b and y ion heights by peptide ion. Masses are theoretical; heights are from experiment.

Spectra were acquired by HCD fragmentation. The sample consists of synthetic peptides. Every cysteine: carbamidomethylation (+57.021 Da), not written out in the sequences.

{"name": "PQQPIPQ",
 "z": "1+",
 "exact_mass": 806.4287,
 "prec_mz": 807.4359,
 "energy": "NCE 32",
 "mz": [147.076, 226.119, 244.129, 354.177, 357.213, 451.230, 454.266, 564.314, 582.325, 661.367],
 "intensity": [4, 61, 98, 100, 4, 28, 13, 45, 3, 3],
 "label": ["y1", "b2", "y2", "b3", "y3", "b4", "y4", "b5", "y5", "b6"]}

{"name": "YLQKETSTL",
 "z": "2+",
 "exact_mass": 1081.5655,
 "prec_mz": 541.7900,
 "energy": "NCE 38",
 "mz": [132.102, 233.150, 277.155, 320.182, 382.203, 405.213, 421.229, 533.308, 550.272, 662.351, 678.367, 763.398, 806.425, 850.430, 919.509, 951.478],
 "intensity": [100, 73, 55, 4, 5, 32, 3, 6, 4, 27, 43, 14, 32, 10, 9, 3],
 "label": ["y1", "y2", "b2", "y3", "b6²⁺", "b3", "y4", "b4", "y5", "b5", "y6", "b6", "y7", "b7", "y8", "b8"]}

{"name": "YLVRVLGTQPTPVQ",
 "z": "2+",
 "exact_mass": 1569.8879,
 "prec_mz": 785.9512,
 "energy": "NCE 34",
 "mz": [147.076, 246.145, 277.155, 343.198, 444.245, 451.777, 515.806, 532.324, 541.298, 631.393, 744.477, 801.498, 902.546, 1030.604, 1127.657, 1195.679, 1228.705, 1294.748, 1424.826],
 "intensity": [66, 19, 7, 100, 5, 1, 2, 11, 17, 6, 17, 8, 13, 62, 2, 2, 46, 2, 4],
 "label": ["y1", "y2", "b2", "y3", "y4", "b8²⁺", "b9²⁺", "b4", "y5", "b5", "b6", "b7", "b8", "b9", "b10", "y11", "b11", "y12", "b13"]}

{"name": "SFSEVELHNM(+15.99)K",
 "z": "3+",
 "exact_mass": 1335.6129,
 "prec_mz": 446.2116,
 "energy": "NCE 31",
 "mz": [147.113, 235.108, 273.129, 294.148, 322.140, 329.671, 394.192, 408.191, 443.726, 451.182, 508.247, 522.243, 545.250, 551.763, 625.298, 658.334, 787.377, 886.445, 1015.488],
 "intensity": [18, 67, 11, 15, 6, 18, 16, 64, 78, 2, 18, 2, 85, 100, 7, 63, 76, 54, 4],
 "label": ["y1", "b2", "y4²⁺", "y2", "b3", "y5²⁺", "y6²⁺", "y3", "y7²⁺", "b4", "y8²⁺", "b9²⁺", "y4", "y9²⁺", "y10²⁺", "y5", "y6", "y7", "y8"]}

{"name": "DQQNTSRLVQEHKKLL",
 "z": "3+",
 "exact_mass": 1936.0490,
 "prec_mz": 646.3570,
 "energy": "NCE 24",
 "mz": [244.093, 783.460, 846.942, 847.489],
 "intensity": [33, 33, 33, 100],
 "label": ["b2", "y13²⁺", "b14²⁺", "y14²⁺"]}

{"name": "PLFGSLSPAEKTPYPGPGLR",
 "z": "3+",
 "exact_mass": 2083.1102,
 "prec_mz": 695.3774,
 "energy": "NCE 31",
 "mz": [175.119, 211.144, 298.679, 358.213, 380.211, 415.234, 428.737, 442.277, 479.261, 499.299, 502.266, 543.309, 596.352, 607.830, 614.832, 615.350, 691.875, 702.382, 735.391, 759.415, 791.933, 835.449, 856.468, 863.960, 870.472, 937.494, 957.515, 994.036, 999.515, 1085.610, 1127.609, 1214.653, 1228.657, 1285.690, 1382.743, 1469.775],
 "intensity": [8, 57, 8, 8, 2, 3, 3, 4, 5, 7, 4, 2, 60, 2, 3, 5, 23, 7, 12, 8, 3, 5, 100, 17, 4, 36, 28, 7, 5, 9, 2, 5, 2, 2, 16, 4],
 "label": ["y1", "b2", "y6²⁺", "b3", "y7²⁺", "b4", "y8²⁺", "y4", "y9²⁺", "y5", "b5", "y10²⁺", "y6", "y11²⁺", "b12²⁺", "b6", "y13²⁺", "b7", "y14²⁺", "y7", "y15²⁺", "y16²⁺", "y8", "y17²⁺", "b9", "y18²⁺", "y9", "y19²⁺", "b10", "y10", "b11", "y11", "b12", "y12", "y13", "y14"]}

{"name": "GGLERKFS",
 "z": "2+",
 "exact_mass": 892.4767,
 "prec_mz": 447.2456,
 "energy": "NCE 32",
 "mz": [106.050, 115.050, 228.134, 253.118, 333.682, 390.224, 394.724, 418.735, 513.278, 537.314, 641.373, 666.357, 779.441],
 "intensity": [13, 16, 20, 33, 8, 37, 90, 43, 18, 32, 100, 89, 28],
 "label": ["y1", "b2", "b3", "y2", "y5²⁺", "y6²⁺", "b7²⁺", "y7²⁺", "b5", "y4", "b6", "y5", "y6"]}

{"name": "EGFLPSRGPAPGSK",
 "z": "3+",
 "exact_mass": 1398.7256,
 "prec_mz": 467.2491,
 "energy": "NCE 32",
 "mz": [147.113, 187.071, 234.145, 291.166, 334.140, 388.219, 428.735, 459.256, 477.262, 533.804, 607.338, 613.330, 635.849, 856.464, 953.516],
 "intensity": [4, 2, 4, 2, 2, 14, 5, 2, 100, 8, 2, 2, 2, 2, 3],
 "label": ["y1", "b2", "y2", "y3", "b3", "y4", "y9²⁺", "y5", "y10²⁺", "y11²⁺", "y12²⁺", "y7", "y13²⁺", "y9", "y10"]}

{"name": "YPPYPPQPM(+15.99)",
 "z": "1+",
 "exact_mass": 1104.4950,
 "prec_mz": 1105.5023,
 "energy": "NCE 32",
 "mz": [166.053, 261.123, 263.106, 358.176, 488.217, 585.270, 618.292, 748.333, 843.404, 845.386, 942.439],
 "intensity": [3, 12, 12, 15, 4, 100, 9, 2, 12, 3, 15],
 "label": ["y1", "b2", "y2", "b3", "y4", "y5", "b5", "y6", "b7", "y7", "y8"]}

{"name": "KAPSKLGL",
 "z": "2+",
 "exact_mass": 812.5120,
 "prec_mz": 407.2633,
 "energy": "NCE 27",
 "mz": [132.102, 189.123, 200.139, 302.207, 307.697, 384.224, 430.302, 512.319, 517.334, 614.387, 625.403, 685.424],
 "intensity": [3, 4, 16, 1, 22, 3, 4, 2, 5, 100, 2, 32],
 "label": ["y1", "y2", "b2", "y3", "y6²⁺", "b4", "y4", "b5", "y5", "y6", "b6", "y7"]}

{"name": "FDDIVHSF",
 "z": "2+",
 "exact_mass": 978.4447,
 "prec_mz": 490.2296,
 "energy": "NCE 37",
 "mz": [166.086, 253.118, 263.103, 378.130, 390.177, 489.246, 602.330, 717.357, 814.373, 832.384],
 "intensity": [16, 13, 26, 27, 100, 16, 3, 8, 5, 8],
 "label": ["y1", "y2", "b2", "b3", "y3", "y4", "y5", "y6", "b7", "y7"]}